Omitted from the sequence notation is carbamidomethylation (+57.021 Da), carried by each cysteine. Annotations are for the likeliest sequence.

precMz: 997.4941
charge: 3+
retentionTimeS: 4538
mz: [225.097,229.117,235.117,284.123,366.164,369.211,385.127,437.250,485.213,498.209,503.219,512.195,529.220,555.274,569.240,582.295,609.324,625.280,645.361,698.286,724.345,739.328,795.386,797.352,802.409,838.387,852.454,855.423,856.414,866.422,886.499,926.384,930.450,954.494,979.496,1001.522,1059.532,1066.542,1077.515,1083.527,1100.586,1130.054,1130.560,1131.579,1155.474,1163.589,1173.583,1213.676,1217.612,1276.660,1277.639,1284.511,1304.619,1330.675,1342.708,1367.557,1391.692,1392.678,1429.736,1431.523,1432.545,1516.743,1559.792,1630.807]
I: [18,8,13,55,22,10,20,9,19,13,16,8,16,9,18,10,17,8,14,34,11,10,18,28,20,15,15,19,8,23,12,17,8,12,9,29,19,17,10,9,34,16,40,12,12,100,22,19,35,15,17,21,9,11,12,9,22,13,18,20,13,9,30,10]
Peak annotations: none
Ranking: unknown

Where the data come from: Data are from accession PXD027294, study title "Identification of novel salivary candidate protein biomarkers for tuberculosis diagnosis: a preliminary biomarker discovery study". The sample comes from Homo sapiens. Sample conditions: material: saliva. Digestion enzyme: trypsin. The instrument in this experiment was Q Exactive; ions were fragmented by HCD.